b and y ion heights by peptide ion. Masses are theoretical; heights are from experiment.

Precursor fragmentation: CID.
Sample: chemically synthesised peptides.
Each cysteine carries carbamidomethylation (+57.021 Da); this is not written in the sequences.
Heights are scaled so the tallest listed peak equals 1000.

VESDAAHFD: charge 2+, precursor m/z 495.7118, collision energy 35
229.118 Th, 290 (b2)
281.113 Th, 20 (y2)
316.150 Th, 30 (b3)
355.659 Th, 10 (b7 2+)
381.656 Th, 10 (y7 2+)
418.172 Th, 60 (y3)
429.193 Th, 90 (b8 2+)
431.177 Th, 30 (b4)
446.178 Th, 30 (y8 2+)
489.209 Th, 60 (y4)
560.246 Th, 50 (y5)
573.251 Th, 30 (b6)
675.273 Th, 60 (y6)
710.310 Th, 30 (b7)
762.305 Th, 1000 (y7)
891.348 Th, 50 (y8)

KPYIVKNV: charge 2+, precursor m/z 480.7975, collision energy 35
226.155 Th, 261 (b2)
232.129 Th, 318 (y2)
360.224 Th, 227 (y3)
365.237 Th, 34 (b6 2+)
368.224 Th, 23 (y6 2+)
389.218 Th, 68 (b3)
416.750 Th, 614 (y7 2+)
422.258 Th, 841 (b7 2+)
459.293 Th, 239 (y4)
502.302 Th, 227 (b4)
572.377 Th, 182 (y5)
601.371 Th, 648 (b5)
729.466 Th, 1000 (b6)
735.440 Th, 330 (y6)
832.493 Th, 750 (y7)
843.509 Th, 23 (b7)

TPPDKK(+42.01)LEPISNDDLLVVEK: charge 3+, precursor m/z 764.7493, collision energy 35
276.155 Th, 20 (y2)
294.192 Th, 10 (y5 2+)
296.160 Th, 20 (b3)
355.198 Th, 20 (b6 2+)
375.224 Th, 110 (y3)
408.247 Th, 40 (y7 2+)
411.187 Th, 20 (b4)
465.761 Th, 20 (y8 2+)
474.292 Th, 60 (y4)
476.261 Th, 120 (b8 2+)
522.782 Th, 30 (y9 2+)
524.787 Th, 70 (b9 2+)
539.282 Th, 40 (b5)
566.298 Th, 150 (y10 2+)
581.329 Th, 170 (b10 2+)
587.376 Th, 70 (y5)
622.840 Th, 50 (y11 2+)
624.845 Th, 100 (b11 2+)
671.367 Th, 1000 (y12 2+)
681.867 Th, 350 (b12 2+)
700.460 Th, 480 (y6)
709.388 Th, 70 (b6)
735.888 Th, 80 (y13 2+)
739.380 Th, 110 (b13 2+)
796.894 Th, 100 (b14 2+)
815.487 Th, 150 (y7)
822.472 Th, 110 (b7)
853.436 Th, 160 (b15 2+)
877.483 Th, 20 (y15 2+)
909.978 Th, 140 (b16 2+)
930.514 Th, 180 (y8)
941.530 Th, 60 (y16 2+)
951.515 Th, 620 (b8)
959.512 Th, 200 (b17 2+)
999.044 Th, 90 (y17 2+)
1009.046 Th, 150 (b18 2+)
1044.557 Th, 190 (y9)
1047.570 Th, 560 (y18 2+)
1048.567 Th, 60 (b9)
1073.568 Th, 180 (b19 2+)
1131.589 Th, 410 (y10)
1161.651 Th, 60 (b10)
1244.673 Th, 50 (y11)
1248.683 Th, 20 (b11)
1341.726 Th, 90 (y12)
1362.726 Th, 20 (b12)
1477.753 Th, 10 (b13)

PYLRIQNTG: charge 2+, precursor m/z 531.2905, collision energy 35
177.087 Th, 77 (y2)
261.123 Th, 374 (b2)
291.130 Th, 121 (y3)
344.690 Th, 22 (y6 2+)
374.207 Th, 143 (b3)
386.229 Th, 187 (b6 2+)
401.233 Th, 165 (y7 2+)
419.188 Th, 110 (y4)
443.251 Th, 483 (b7 2+)
482.764 Th, 88 (y8 2+)
493.775 Th, 1000 (b8 2+)
643.393 Th, 308 (b5)
688.374 Th, 297 (y6)
771.451 Th, 846 (b6)
801.458 Th, 879 (y7)
885.494 Th, 264 (b7)
964.521 Th, 176 (y8)